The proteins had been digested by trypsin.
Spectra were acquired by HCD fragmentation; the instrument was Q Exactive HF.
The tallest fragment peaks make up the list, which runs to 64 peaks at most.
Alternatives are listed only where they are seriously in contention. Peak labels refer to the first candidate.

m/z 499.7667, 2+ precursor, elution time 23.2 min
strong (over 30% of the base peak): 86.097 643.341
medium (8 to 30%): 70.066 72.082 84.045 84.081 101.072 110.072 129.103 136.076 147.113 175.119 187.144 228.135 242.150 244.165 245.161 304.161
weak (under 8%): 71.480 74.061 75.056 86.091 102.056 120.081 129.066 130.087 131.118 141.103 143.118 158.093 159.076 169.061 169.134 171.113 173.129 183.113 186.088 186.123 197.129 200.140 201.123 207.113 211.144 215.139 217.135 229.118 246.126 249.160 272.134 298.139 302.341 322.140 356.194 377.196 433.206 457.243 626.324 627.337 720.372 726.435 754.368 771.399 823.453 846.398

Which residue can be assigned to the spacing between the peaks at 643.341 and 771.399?
It works out to 128.058, which fits glutamine (Q) (residue mass 128.059).

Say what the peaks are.
70.066 is imm P, 84.045 is imm E-H2O, 86.097 is imm L/I, 101.072 is imm Q, 102.056 is imm E, 143.118 is internal GL-CO, 158.093 is y1-NH3+, 171.113 is internal GL, 175.119 is y1+, 200.140 is a3+, 211.144 is internal PL, 228.135 is b3+, 242.150 is internal LQ, 304.161 is y2+, 356.194 is b4+, 377.196 is y6-H2O++, 433.206 is y3+, 643.341 is y5+, 754.368 is y6-NH3+, 771.399 is y6+

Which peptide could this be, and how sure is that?
GGLQPLEER (99%)

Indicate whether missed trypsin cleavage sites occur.
None present.

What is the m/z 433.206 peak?
The peak at m/z 433.206 is the ion y3+, which here means the last 3 residues (EER), charge 1+.

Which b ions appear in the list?
b3 and b4.

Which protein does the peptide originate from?
proline--tRNA ligase (QR46_4583, A0A132NN40), residues 125 to 133.